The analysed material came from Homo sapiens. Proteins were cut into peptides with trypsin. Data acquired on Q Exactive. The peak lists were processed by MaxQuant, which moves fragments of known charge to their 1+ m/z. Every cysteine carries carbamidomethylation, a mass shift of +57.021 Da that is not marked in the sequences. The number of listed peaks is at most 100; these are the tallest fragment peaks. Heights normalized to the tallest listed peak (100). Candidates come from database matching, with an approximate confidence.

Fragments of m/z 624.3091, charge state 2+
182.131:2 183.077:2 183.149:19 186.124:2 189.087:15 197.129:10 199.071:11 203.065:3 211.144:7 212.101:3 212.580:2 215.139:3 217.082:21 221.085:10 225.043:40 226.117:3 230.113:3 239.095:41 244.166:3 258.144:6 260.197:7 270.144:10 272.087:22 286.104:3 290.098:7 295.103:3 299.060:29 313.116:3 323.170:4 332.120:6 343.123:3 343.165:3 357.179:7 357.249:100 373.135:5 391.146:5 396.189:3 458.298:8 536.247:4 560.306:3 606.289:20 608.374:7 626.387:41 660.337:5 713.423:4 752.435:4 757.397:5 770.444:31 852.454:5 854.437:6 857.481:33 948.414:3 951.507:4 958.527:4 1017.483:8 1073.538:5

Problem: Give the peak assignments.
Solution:
260.197  y2
357.249  y3
458.298  y4
626.387  y6
713.423  y7
770.444  y8
857.481  y9
958.527  y10
1073.538  y11
290.098  b3
391.146  b4
608.374  y6-H2O
752.435  y8-H2O
272.087  b3-H2O
373.135  b4-H2O
183.149  internal-PL-CO
189.087  internal-TS
199.071  internal-DT-H2O
203.065  internal-SD
211.144  internal-PL
217.082  internal-DT
270.144  internal-PAT
357.179  internal-SPAT

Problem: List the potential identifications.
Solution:
#1 SSDTSGSPATPLK | confident, 99%

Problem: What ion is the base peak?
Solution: m/z 357.249, ion y3, the last 3 residues (PLK), charge 1+.

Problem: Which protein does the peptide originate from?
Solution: Amyloid beta A4 precursor protein-binding family B member 1-interacting protein (APBB1IP, Q7Z5R6), residues 525 to 537.

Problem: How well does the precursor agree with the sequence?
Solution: The deviation from the calculated m/z of 624.3093 is -0.4 ppm.